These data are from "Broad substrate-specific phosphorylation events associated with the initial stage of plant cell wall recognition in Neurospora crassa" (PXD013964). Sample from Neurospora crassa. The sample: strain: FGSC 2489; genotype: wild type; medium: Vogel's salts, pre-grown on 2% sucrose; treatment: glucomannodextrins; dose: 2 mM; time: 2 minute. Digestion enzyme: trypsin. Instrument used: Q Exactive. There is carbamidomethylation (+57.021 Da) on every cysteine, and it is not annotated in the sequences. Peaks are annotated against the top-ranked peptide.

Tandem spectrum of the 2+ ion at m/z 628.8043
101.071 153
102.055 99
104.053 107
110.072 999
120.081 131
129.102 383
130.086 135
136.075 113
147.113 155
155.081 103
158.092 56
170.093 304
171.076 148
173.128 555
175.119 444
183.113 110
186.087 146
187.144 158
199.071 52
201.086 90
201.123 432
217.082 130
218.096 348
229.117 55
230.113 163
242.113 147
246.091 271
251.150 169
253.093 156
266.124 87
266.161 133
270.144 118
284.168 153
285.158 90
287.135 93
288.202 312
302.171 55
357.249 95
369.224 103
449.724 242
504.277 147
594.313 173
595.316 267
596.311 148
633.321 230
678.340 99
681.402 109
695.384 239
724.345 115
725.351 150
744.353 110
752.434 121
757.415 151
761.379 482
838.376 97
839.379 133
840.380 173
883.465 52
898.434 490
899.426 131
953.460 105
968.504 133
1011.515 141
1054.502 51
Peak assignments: 175.12 y1; 288.20 y2; 504.28 y4; 633.32 y5; 761.38 y6; 898.43 y7; 449.72 y7^2; 1011.52 y8; 246.09 b2; 840.38 b7; 158.09 y1-17; 744.35 y6-17; 218.10 a2; 101.07 imm. Q; 102.06 imm. E; 104.05 imm. M; 110.07 imm. H
Plausible peptides:
- NMLHQESELR	confident
Chemical formula: C51H85N17O18S | Theoretical neutral mass: 1255.5979 Da | Matched intensity: 41% | Taxon: Neurospora crassa | Measured neutral mass: 1255.594 Da | Residues whose order the peaks leave open: N1-M2